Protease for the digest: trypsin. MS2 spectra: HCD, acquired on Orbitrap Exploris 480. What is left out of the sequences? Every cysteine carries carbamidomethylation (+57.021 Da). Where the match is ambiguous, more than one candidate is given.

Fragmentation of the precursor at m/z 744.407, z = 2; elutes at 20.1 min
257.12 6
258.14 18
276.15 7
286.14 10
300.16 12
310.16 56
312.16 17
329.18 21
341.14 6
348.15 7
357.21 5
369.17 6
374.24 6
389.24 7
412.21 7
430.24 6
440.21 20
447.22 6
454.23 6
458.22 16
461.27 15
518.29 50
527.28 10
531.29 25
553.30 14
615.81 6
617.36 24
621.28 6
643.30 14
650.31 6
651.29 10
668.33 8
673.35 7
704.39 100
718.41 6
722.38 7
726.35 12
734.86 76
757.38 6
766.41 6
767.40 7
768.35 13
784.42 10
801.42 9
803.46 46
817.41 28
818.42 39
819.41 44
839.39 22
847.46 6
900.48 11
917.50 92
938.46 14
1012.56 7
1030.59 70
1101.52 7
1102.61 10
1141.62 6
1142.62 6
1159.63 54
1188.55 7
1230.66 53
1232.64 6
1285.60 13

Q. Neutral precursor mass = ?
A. Applying (m/z − 1.00728) × 2 yields 1486.799 Da.

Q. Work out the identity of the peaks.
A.
* 374.24 = y3 +QVK
* 461.27 = y4 +S
* 518.29 = y5 +G
* 617.36 = y6 +V
* 704.39 = y7 +S
* 803.46 = y8 +V
* 917.50 = y9 +N
* 1030.59 = y10 +L
* 1159.63 = y11 +E
* 258.14 = b3 +GTV
* 329.18 = b4 +A
* 458.22 = b5 +E
* 784.42 = b8 +LNV
* 357.21 = y3-NH3
* 900.48 = y9-NH3
* 1141.62 = y11-H2O
* 440.21 = b5-H2O
* 553.30 = b6-H2O
* 668.33 = b7-NH3
* 766.41 = b8-H2O
* 300.16 = int VAE
* 1142.62 = y11-H2O iso1

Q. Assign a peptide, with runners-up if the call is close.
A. GTVAELNVSVGSQVK
ID confidence: 99%

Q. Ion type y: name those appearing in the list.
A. y3, y4, y5, y6, y7, y8, y9, y10 and y11.

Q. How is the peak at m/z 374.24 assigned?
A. The peak at m/z 374.24 comes from y3, that is, the last 3 residues (QVK), charge 1+.

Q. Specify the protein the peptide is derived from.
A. Acetyl-CoA carboxylase biotin carboxylase subunit (HNV28_20090, A0A7Y4IK57), residues 636 to 650 (other genes whose proteins hold it: 1).

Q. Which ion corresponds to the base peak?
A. That's y7 at m/z 704.39, in other words the last 7 residues (SVGSQVK), charge 1+.